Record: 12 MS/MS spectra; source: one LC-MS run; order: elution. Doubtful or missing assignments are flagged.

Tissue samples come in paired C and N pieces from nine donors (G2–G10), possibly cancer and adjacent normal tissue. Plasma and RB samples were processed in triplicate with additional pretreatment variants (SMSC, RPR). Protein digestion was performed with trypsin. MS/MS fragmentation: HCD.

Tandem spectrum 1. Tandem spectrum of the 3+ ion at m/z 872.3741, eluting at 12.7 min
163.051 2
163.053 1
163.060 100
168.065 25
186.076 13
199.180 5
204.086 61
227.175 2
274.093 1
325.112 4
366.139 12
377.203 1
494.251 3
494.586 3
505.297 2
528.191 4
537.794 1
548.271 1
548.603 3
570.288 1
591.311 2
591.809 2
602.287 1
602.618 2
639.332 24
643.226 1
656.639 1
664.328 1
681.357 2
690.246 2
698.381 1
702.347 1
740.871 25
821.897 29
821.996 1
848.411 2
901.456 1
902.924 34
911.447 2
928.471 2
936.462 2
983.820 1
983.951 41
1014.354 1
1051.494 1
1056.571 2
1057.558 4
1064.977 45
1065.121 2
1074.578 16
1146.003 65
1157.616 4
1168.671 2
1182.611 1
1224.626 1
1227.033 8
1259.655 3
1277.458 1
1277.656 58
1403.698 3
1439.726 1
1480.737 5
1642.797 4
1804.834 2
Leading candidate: LIDNN[+1540.5285]KTEK
Estimated confidence: high
Formula: C103H175N15O62
Calculated monoisotopic mass: 2614.1002 Da
Fragment ions: 377.203: y3, 505.297: y4, 848.411: y7, 227.175: b2, 570.288: b5, 698.381: b6, 928.471: b8, 681.357: b6-NH3, 911.447: b8-NH3, 199.180: a2, 168.065: HexNAc-2H2O, 186.076: HexNAc-H2O, 204.086: HexNAc, 366.139: HexHexNAc, 494.251: Y2^3, 528.191: Hex2HexNAc, 537.794: Y0^2, 548.271: Y3^3, 602.287: Y4^3, 639.332: Y1^2, 740.871: Y2^2, 821.897: Y3^2, 902.924: Y4^2, 983.951: Y5^2, 1074.578: Y0, 1277.656: Y1, 1480.737: Y2, 1642.797: Y3, 1804.834: Y4, 494.586: Y2^3 iso1, 548.603: Y3^3 iso1, 602.618: Y4^3 iso1

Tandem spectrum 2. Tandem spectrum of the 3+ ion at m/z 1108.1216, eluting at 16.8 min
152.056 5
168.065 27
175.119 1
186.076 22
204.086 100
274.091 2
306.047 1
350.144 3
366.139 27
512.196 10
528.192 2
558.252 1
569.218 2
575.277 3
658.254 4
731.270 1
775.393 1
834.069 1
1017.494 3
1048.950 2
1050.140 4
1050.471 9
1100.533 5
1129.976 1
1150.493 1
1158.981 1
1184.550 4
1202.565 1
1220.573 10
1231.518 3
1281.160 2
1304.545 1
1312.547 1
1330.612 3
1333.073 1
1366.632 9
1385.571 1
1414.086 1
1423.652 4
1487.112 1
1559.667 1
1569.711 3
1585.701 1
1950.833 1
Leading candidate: NQSLPSSER, glycosylated (about 2305 Da of glycan, composition uncertain)
Estimated confidence: high
Fragment ions: 175.119: y1, 575.277: y5, 775.393: y7, 558.252: y5-NH3, 168.065: HexNAc-2H2O, 186.076: HexNAc-H2O, 204.086: HexNAc, 366.139: HexHexNAc, 512.196: HexHexNAcFuc, 528.192: Hex2HexNAc, 1017.494: Y0, 1220.573: Y1, 1366.632: Y1+Fuc, 1423.652: Y2, 1569.711: Y2+Fuc, 1585.701: Y3

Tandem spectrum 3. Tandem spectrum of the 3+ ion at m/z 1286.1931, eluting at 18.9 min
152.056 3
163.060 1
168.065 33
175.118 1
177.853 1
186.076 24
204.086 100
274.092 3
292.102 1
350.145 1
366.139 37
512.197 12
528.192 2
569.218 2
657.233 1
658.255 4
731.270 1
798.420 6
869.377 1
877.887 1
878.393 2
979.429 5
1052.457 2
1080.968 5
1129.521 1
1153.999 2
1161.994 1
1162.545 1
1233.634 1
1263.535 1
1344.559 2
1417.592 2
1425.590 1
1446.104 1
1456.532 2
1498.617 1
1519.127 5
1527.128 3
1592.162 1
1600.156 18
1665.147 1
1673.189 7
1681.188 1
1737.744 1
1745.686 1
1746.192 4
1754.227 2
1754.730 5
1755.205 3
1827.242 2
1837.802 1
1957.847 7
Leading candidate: GYYN[+2100.7615]QSEDGSHTLQR selected as M+1
Estimated confidence: high
Formula: C154H239N29O85
Calculated monoisotopic mass: 3854.5271 Da
Fragment ions: 175.118: y1, 798.420: y7, 1129.521: y10, 168.065: HexNAc-2H2O, 186.076: HexNAc-H2O, 204.086: HexNAc, 274.092: NeuAc-H2O, 292.102: NeuAc, 366.139: HexHexNAc, 512.197: HexHexNAcFuc, 528.192: Hex2HexNAc, 657.233: HexHexNAcNeuAc, 877.887: Y0^2, 979.429: Y1^2, 1052.457: Y1+Fuc^2, 1080.968: Y2^2, 1153.999: Y2+Fuc^2, 1161.994: Y3^2, 1957.847: Y1, 878.393: Y0^2 iso1

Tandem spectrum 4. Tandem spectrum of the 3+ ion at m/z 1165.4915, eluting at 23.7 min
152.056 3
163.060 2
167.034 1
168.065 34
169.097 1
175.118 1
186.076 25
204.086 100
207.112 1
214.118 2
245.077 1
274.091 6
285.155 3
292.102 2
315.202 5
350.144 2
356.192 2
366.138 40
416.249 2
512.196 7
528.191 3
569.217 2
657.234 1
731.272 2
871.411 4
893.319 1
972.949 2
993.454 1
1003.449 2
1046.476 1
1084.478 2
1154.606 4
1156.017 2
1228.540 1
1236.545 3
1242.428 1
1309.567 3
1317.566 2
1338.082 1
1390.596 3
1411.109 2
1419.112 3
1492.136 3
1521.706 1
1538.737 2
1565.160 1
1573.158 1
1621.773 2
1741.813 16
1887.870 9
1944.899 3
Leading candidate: unknown

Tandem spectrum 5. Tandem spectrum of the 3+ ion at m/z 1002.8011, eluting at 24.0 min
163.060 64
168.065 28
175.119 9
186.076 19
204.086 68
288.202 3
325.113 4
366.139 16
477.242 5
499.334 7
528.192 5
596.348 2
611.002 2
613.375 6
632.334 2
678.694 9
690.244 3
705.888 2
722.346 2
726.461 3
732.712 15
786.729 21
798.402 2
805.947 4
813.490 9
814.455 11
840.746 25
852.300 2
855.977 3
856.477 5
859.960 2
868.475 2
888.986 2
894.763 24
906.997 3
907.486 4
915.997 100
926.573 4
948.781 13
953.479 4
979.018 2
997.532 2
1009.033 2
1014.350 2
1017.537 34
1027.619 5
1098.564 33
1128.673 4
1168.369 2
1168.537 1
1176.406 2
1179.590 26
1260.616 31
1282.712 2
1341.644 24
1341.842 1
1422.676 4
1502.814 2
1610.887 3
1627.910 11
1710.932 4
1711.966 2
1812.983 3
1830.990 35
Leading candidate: LSQGN[+1378.4757]TTLSINPVKR
Estimated confidence: high
Formula: C121H208N24O63
Calculated monoisotopic mass: 3005.3810 Da
Fragment ions: 175.119: y1, 499.334: y4, 613.375: y5, 726.461: y6, 813.490: y7, 926.573: y8, 1027.619: y9, 1128.673: y10, 596.348: y5-NH3, 1282.712: y12-NH3, 705.888: y13-NH3^2, 798.402: b8-NH3, 997.532: b10-H2O, 168.065: HexNAc-2H2O, 186.076: HexNAc-H2O, 204.086: HexNAc, 366.139: HexHexNAc, 528.192: Hex2HexNAc, 611.002: Y1^3, 678.694: Y2^3, 732.712: Y3^3, 786.729: Y4^3, 814.455: Y0^2, 840.746: Y5^3, 915.997: Y1^2, 1017.537: Y2^2, 1098.564: Y3^2, 1179.590: Y4^2, 1260.616: Y5^2, 1627.910: Y0, 1830.990: Y1

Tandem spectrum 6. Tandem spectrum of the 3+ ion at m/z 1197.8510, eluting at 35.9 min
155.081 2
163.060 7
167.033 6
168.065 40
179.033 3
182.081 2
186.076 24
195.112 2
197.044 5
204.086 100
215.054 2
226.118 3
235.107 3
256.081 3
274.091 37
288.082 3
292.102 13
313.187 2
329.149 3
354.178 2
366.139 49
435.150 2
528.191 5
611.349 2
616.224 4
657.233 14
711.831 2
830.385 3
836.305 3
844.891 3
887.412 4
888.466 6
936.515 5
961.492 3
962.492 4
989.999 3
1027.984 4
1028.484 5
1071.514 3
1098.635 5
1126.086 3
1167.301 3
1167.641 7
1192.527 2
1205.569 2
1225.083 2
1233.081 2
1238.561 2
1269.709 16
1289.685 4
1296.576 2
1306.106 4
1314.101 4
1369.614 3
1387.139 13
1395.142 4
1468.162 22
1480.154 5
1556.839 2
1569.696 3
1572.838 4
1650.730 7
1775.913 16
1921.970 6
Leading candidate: unassigned

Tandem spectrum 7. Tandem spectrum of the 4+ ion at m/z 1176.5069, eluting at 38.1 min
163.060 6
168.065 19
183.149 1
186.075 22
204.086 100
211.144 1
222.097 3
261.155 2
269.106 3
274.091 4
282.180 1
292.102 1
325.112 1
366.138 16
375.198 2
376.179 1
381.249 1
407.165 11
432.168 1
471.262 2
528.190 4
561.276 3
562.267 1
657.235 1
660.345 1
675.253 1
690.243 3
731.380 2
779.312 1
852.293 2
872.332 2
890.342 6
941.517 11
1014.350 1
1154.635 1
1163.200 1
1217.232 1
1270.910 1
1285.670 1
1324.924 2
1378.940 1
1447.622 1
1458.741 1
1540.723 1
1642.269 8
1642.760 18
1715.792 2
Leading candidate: MHYDQSQPPYYNVTAMNVPIAVWNGGK with an N-glycan of about 1623 Da, composition not settled
Estimated confidence: high
Fragment ions: 261.155: y3, 375.198: y4, 561.276: y5, 660.345: y6, 731.380: y7, 941.517: y9, 471.262: y9^2, 1154.635: y11, 1285.670: y12, 269.106: b2, 432.168: b3, 675.253: b5, 890.342: b7, 872.332: b7-H2O, 168.065: HexNAc-2H2O, 186.075: HexNAc-H2O, 204.086: HexNAc, 366.138: HexHexNAc, 528.190: Hex2HexNAc, 1270.910: Y4^3, 1324.924: Y5^3, 1540.723: Y0^2, 1642.269: Y1^2, 183.149: PI-CO internal, 211.144: PI internal, 282.180: PIA internal, 381.249: VPIA internal, 1642.760: Y1^2 iso1

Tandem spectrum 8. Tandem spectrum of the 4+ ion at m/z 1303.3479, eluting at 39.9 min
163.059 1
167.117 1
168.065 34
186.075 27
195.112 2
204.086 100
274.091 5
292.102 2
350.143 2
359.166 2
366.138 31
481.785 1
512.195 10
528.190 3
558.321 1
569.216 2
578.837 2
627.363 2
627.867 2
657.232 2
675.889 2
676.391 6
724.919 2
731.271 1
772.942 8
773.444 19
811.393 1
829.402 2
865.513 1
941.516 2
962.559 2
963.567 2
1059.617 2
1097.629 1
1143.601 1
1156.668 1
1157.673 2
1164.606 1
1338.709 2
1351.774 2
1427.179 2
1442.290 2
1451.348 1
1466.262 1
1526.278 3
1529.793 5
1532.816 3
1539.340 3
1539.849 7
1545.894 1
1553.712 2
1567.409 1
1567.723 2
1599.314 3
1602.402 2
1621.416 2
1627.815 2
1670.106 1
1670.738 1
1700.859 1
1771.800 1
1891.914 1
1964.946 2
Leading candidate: none found

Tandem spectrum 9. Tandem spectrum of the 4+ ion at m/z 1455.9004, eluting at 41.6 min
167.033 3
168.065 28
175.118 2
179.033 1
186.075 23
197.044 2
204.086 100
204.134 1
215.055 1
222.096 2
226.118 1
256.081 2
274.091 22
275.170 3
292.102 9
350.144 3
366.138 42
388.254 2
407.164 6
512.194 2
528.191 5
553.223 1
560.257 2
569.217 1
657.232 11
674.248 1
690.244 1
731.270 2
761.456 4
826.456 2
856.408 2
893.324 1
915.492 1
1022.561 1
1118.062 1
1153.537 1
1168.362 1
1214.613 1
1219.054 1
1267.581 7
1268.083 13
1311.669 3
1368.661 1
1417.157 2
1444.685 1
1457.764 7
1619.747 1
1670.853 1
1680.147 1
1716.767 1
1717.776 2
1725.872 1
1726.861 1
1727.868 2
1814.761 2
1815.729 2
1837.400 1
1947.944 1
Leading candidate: not identified

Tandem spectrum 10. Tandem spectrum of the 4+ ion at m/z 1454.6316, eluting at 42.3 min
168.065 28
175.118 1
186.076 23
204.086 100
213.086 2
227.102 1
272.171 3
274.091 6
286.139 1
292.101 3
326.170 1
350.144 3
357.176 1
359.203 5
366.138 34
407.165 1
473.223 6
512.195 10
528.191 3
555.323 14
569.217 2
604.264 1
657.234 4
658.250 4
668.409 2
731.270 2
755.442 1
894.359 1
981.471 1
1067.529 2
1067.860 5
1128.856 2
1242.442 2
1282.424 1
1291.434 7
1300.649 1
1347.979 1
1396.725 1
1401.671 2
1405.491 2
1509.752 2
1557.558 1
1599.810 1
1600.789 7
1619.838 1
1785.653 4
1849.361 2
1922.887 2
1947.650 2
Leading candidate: no reliable match

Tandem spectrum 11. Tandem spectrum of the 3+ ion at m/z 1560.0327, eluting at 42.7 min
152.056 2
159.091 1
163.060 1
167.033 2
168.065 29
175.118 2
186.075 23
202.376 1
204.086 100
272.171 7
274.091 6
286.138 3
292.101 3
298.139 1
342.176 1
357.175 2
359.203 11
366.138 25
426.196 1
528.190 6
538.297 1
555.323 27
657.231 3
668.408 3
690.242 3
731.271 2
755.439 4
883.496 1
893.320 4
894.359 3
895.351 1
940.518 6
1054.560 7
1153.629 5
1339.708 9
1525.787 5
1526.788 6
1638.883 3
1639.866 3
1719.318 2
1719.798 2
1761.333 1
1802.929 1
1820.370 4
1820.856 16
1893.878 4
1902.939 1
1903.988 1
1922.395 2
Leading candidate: unassigned

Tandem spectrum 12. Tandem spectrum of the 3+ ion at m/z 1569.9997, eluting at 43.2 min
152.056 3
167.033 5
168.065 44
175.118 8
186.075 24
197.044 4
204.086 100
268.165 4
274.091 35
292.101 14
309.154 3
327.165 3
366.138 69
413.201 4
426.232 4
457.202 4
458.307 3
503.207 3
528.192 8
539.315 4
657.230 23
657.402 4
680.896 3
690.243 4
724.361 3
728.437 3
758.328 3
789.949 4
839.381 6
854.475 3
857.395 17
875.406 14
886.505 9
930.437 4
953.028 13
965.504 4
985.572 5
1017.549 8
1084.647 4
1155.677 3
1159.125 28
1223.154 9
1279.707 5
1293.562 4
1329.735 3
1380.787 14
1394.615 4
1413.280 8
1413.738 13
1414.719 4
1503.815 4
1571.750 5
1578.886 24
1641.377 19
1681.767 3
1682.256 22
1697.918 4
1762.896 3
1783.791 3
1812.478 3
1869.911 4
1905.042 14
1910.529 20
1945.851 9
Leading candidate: no reliable match